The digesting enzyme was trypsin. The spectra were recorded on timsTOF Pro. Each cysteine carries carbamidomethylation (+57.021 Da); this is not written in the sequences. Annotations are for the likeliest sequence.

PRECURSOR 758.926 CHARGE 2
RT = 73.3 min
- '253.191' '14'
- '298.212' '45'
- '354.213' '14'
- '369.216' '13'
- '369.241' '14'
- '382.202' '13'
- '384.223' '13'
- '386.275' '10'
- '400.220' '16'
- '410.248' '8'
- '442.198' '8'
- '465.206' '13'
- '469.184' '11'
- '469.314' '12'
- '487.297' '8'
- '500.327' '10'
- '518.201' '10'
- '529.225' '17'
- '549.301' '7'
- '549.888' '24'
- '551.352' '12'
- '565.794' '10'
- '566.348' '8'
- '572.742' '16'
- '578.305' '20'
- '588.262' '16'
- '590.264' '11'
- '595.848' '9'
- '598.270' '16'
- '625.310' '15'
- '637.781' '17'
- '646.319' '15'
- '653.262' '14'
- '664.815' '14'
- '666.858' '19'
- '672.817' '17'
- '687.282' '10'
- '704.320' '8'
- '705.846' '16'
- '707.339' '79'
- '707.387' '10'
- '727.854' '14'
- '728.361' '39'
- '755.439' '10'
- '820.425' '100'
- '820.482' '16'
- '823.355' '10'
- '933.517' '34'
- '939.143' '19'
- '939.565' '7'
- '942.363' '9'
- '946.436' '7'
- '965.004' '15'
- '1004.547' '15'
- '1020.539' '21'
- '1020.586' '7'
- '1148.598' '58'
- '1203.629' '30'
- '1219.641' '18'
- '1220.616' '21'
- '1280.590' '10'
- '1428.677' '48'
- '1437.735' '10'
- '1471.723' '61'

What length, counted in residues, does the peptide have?
Residue count: 14.

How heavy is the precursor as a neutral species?
1515.837 Da, calculated as (m/z − 1.00728) × 2.

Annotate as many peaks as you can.
y(4) at 465.206 | y(5) +I at 578.305 | y(6) +E at 707.339 | y(7) +I at 820.425 | y(8) +I at 933.517 | y(9) +S at 1020.539 | y(10) +Q at 1148.598 | y(11) +A at 1219.641 | y(12)²⁺ +L at 666.858 | b(3) +IAL at 298.212 | b(9) at 939.565 | y(10)-H2O²⁺ at 565.794 | internal-ALAQ at 384.223 | internal-LAQS at 400.220

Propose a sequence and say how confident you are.
IALAQSIIEICSAK
Confidence in the match: very strong
Next best: -

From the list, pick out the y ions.
y4, y5, y6, y7, y8, y9, y10, y11 and y12.

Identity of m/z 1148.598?
m/z 1148.598 is due to y(10), that is, the last 10 residues (QSIIEICSAK), charge 1+.